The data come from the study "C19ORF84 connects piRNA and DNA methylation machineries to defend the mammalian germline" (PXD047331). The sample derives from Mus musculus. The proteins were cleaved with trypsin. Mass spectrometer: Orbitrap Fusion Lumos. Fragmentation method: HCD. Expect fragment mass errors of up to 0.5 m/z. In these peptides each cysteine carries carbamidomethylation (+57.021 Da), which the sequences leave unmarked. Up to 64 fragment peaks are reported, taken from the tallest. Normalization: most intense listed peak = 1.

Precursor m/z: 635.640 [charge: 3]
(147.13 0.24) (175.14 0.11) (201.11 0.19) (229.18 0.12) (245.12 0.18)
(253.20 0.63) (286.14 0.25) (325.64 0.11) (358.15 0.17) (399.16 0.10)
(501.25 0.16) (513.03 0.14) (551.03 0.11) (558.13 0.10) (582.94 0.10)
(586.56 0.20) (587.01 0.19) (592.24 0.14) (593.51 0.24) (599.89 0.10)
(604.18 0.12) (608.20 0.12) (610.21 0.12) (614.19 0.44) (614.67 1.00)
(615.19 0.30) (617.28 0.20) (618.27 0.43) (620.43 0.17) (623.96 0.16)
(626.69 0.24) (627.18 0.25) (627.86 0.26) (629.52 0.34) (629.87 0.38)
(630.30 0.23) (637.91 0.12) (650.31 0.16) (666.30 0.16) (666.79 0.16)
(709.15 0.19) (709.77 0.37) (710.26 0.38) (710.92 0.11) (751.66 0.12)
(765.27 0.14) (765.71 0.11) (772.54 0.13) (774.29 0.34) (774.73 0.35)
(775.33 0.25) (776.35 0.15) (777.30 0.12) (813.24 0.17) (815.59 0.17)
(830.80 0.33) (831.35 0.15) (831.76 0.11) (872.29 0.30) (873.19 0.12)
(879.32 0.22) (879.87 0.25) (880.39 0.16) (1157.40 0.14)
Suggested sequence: M(ox)PIESSENPERPFLDK, confident
Modified residues: oxidation on M1
Theoretical neutral mass: 1903.8986 Da
Matched intensity: 19%
Cleavages seen: 5 of 15
Source protein: Cyclin-T1 (Ccnt1, Q9QWV9)
Location: 438-453
Neutral mass: 1903.898 Da
Peak labels:
- parent-H2O 3+, 629.87
- y12 2+, 710.26
- y13 2+, 774.73
- y14 2+, 830.80
- b15 2+ or y15 2+, 879.87
- y1, 147.13
- b2, 245.12
- b3, 358.15
- y11 2+, 666.79
- y8 2+ or b9 2+, 501.25